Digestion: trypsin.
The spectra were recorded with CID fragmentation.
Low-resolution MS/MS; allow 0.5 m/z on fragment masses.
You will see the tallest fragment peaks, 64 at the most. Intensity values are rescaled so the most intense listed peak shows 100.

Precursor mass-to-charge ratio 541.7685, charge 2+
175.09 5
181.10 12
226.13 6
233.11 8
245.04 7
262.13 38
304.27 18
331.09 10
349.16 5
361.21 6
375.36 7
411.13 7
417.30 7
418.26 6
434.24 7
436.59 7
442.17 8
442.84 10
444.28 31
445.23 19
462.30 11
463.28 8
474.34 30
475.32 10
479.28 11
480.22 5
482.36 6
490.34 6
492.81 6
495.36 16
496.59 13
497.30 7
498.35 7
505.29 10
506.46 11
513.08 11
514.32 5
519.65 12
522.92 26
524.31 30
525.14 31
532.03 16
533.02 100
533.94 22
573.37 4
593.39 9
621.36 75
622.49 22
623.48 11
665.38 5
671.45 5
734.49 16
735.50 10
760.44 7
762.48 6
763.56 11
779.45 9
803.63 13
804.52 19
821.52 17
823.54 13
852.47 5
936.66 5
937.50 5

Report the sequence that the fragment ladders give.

The precursor at m/z 541.7685, charge 2+, has a neutral mass of 1081.522 Da.

With water plus a proton (19.018) as the starting point, the y ladder from the C-terminus reads:
y1 175.09: +156.07 = R
y2 304.27: +129.18 = E
y3 417.30: +113.03 = L/I
y4 474.34: +57.04 = G
y5 621.36: +147.02 = F
y6 734.49: +113.13 = L/I
y7 821.52: +87.03 = S
Taking the last y ion from MH+ leaves 261.01 = possibly F + N, or M(+15.99) + N (order not shown)

Here is the b series, read from the N-terminus and starting from a proton (1.007):
b2 262.13: +261.12 = possibly F + N, or M(+15.99) + N (order not shown)
b3 349.16: +87.03 = S
b4 462.30: +113.14 = L/I
b 779.45: +317.15 = possibly M + W (order not shown)
Step from the last b ion to MH+ less water: 285.07 = possibly E + R, or V + W (order not shown)

That gives [261.12]SLFGLER; these steps do not settle the rest. I and L are not distinguished.

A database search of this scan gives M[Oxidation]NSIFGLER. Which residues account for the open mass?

261.12 = M[Oxidation]N (calculated 261.078)
Calculated mass 1081.523 Da; observed 1081.522 Da.

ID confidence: 99%
Fragment annotation: 175.09 y1; 245.04 b2-NH3; 262.13 b2; 304.27 y2; 331.09 b3-H2O; 349.16 b3; 417.30 y3; 434.24 a4; 444.28 b4-H2O; 462.30 b4; 474.34 y4; 475.32 y4 iso1; 533.02 prec-H2O²⁺; 621.36 y5; 622.49 y5 iso1; 734.49 y6; 735.50 y6 iso1; 762.48 b7-NH3; 779.45 b7; 804.52 y7-NH3; 821.52 y7